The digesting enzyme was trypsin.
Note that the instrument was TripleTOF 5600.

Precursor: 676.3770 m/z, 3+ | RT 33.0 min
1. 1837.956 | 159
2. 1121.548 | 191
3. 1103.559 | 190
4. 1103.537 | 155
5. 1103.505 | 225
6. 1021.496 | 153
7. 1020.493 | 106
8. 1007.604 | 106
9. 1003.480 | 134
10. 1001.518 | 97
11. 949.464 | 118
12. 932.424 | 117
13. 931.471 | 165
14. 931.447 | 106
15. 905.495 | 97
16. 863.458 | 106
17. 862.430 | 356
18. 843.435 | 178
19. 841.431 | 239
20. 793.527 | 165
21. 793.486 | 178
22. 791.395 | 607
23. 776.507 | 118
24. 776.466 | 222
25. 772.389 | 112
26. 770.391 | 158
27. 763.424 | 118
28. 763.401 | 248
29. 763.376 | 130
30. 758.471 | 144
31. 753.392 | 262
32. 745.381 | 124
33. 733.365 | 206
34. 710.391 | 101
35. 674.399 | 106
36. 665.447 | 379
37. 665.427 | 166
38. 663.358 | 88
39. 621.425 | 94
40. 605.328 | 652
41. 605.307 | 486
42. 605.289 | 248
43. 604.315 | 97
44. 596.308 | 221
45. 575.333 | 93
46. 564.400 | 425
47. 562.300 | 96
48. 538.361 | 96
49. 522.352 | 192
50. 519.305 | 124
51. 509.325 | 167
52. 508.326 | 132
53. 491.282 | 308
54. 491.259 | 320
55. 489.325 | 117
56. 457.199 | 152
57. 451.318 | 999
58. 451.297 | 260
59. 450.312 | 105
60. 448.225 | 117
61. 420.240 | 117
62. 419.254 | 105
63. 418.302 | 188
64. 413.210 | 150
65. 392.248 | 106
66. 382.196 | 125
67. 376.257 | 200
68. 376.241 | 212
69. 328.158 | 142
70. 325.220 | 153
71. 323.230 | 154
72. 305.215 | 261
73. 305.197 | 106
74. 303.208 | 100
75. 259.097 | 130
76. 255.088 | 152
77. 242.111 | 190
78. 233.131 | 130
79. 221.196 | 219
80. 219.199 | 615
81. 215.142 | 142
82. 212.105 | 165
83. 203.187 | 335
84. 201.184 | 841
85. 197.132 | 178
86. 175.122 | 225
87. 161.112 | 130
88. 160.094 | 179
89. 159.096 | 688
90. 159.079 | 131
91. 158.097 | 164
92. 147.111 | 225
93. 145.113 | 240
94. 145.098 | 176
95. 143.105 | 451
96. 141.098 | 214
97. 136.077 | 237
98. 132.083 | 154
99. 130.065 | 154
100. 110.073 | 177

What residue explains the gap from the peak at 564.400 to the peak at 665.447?
The match is threonine (T): gap 101.047, residue mass 101.048.

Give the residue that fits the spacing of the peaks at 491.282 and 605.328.
The two peaks differ by 114.046; this matches asparagine (N), residue mass 114.043.

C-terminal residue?
K, that is, lysine.

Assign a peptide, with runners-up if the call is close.
[+304.2054]-ADNWASATIQTLK[+304.2054]
How sure: 0.99

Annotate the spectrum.
y1 = 451.318 | b2 = 491.282 | y2 = 564.400 | b3 = 605.328 | y3 = 665.447 | a4 = 763.401 | b4 = 791.395 | b5 = 862.430 | b6-H2O = 931.447 | b6-NH3 = 932.424 | b6 = 949.464 | b7-NH3 = 1003.480 | b7 = 1020.493 | b8-H2O = 1103.537 | b8 = 1121.548

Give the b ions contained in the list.
b2, b3, b4, b5, b6, b7 and b8.

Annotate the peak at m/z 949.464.
m/z: 949.464 | Ion: b6 | Description: the first 6 residues (ADNWAS), charge 1+